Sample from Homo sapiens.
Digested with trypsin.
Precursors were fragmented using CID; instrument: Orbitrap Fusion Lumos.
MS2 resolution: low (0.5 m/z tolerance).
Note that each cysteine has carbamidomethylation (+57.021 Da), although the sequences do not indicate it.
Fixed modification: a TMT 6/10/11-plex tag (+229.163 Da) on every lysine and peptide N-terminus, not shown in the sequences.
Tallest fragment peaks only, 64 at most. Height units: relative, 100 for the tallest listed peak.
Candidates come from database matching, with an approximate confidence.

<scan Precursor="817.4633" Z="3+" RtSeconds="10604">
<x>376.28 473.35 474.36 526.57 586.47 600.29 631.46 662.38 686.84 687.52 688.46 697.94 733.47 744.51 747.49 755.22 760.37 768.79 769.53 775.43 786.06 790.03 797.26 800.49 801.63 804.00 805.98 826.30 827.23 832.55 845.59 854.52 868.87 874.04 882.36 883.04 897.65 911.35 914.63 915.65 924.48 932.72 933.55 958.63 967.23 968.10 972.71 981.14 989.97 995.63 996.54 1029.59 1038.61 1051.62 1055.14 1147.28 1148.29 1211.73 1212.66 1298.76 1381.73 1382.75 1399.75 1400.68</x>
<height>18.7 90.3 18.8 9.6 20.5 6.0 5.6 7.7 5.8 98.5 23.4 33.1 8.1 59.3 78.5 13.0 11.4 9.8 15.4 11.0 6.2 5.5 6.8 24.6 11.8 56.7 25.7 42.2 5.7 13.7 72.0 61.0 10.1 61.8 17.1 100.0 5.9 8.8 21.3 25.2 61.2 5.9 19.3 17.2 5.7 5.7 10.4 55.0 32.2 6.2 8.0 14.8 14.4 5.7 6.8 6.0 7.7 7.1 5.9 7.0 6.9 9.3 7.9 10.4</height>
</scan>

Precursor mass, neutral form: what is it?
2449.368 Da. Working: subtract the proton mass 1.00728 from the m/z, then multiply by 3.

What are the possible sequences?
LFTAIGYSESTHNLTLPK
Confidence in the match: 99%

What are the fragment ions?
376.28	y1
473.35	y2
474.36	y2 M+1
526.57	y7^2
586.47	y3
662.38	b4
687.52	y4
688.46	y4 M+1
747.49	a5
760.37	b12-H2O^2 or b12-NH3^2
768.79	b12^2
775.43	b5
800.49	y5
801.63	y5 M+1
826.30	b13^2
832.55	b6
882.36	b14^2
897.65	y6-NH3
914.63	y6
924.48	b15-H2O^2 or b15-NH3^2
981.14	y16^2
989.97	b16^2
995.63	b7
1051.62	y7
1211.73	b9
1212.66	b9 M+1
1298.76	b10
1381.73	b11-H2O
1399.75	b11

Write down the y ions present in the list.
y1, y2, y3, y4, y5, y6, y7 and y16.

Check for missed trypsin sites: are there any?
None present.

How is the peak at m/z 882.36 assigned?
m/z 882.36 is b14^2: the first 14 residues (LFTAIGYSESTHNL), charge 2+.